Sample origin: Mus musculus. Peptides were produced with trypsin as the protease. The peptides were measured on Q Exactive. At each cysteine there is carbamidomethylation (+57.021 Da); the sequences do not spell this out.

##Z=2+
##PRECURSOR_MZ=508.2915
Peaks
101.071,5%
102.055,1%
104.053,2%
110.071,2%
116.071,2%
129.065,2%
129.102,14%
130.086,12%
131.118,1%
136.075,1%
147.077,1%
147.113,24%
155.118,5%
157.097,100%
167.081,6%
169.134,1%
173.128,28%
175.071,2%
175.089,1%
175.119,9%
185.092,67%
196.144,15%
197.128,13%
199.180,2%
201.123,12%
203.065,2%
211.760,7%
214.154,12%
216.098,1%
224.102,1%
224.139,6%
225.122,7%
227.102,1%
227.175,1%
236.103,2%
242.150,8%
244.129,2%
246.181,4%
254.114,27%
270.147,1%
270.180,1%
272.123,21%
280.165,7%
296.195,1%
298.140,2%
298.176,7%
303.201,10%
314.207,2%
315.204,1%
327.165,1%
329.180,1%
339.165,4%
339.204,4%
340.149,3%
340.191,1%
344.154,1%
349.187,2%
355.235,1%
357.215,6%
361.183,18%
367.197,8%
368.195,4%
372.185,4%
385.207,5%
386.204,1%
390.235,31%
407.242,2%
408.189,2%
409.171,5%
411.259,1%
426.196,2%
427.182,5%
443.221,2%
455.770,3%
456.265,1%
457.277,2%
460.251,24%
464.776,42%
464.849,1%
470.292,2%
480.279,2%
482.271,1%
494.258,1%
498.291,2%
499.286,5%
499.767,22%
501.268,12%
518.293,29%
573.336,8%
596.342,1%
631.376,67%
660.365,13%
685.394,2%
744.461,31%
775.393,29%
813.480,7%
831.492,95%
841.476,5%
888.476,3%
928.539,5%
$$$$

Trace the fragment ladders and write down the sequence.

Precursor neutral mass is 1014.568 Da (m/z 508.2915, charge state 2+).

The y-ion series, read from the C-terminus, with a start of 19.018 (water plus a proton):
y1 147.113: +128.095 = K
y2 246.181: +99.068 = V
y3 303.201: +57.020 = G
y4 390.235: +87.034 = S
y5 518.293: +128.058 = Q
y6 631.376: +113.083 = L/I
y7 744.461: +113.085 = L/I
y8 831.492: +87.031 = S
y9 928.539: +97.047 = P
Mass difference, last y ion to MH+: 87.04 = S

With a proton (1.007) as the starting point, the b ladder from the N-terminus reads:
b2 185.092: +184.085 = a gap, perhaps P + S
b3 272.123: +87.031 = S
b4 385.207: +113.084 = L/I
b5 498.291: +113.084 = L/I

The peptide comes out as SPSLLQSGVK, calculated mass 1014.571 Da. Note that the steps do not separate L from I.

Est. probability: 99%
Interpreted peaks:
ion	m/z
y1	147.113
y2	246.181
y3	303.201
y4	390.235
y5	518.293
y6	631.376
y7	744.461
y8	831.492
y9	928.539
y9^2	464.776
b2	185.092
b3	272.123
b4	385.207
b5	498.291
y1-18	129.102
y1-17	130.086
y5-17	501.268
y8-18	813.480
y8-18^2	407.242
y9-18^2	455.770
y9-17^2	456.265
b2-18	167.081
b3-18	254.114
b4-18	367.197
b5-18	480.279
a2	157.097
a3	244.129
a4	357.215
prec-18^2	499.286
SL-28 internal	173.128
LL-28 internal	199.180
SL internal	201.123
LQ-28 internal	214.154
QS internal	216.098
LL internal	227.175
LQ internal	242.150
PSL-18 internal	280.165
SLL-18 internal	296.195
PSL internal	298.176
SLL internal	314.207
LQS internal	329.180
LLQ internal	355.235
QSGV internal	372.185
LQSG internal	386.204
PSLL internal	411.259
imm Q	101.071